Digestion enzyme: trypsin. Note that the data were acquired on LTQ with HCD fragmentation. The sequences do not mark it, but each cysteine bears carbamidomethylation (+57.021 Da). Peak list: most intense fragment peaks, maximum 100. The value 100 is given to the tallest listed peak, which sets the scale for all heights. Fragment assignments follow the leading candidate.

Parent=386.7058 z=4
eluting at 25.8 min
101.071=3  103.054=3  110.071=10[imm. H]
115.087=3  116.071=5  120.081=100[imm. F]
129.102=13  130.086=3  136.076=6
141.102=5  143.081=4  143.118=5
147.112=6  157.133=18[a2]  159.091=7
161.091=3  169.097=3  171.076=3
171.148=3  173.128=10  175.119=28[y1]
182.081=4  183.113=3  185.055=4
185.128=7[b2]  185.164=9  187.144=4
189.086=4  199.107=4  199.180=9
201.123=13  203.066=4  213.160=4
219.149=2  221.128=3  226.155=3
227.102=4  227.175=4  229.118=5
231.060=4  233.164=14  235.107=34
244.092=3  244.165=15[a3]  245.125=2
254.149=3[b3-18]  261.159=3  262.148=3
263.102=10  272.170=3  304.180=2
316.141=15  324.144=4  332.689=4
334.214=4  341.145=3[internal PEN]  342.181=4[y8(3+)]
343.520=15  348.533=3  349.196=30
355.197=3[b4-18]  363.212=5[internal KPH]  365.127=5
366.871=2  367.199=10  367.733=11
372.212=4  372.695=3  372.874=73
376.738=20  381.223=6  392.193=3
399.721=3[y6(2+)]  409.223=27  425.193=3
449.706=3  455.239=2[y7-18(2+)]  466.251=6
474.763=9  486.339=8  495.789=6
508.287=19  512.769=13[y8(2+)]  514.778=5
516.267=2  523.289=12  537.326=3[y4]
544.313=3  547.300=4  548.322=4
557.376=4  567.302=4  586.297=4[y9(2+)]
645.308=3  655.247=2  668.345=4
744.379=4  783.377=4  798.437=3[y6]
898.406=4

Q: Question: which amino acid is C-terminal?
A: Arginine (R)

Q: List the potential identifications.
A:
1. AISTFPENFKPHR (0.99)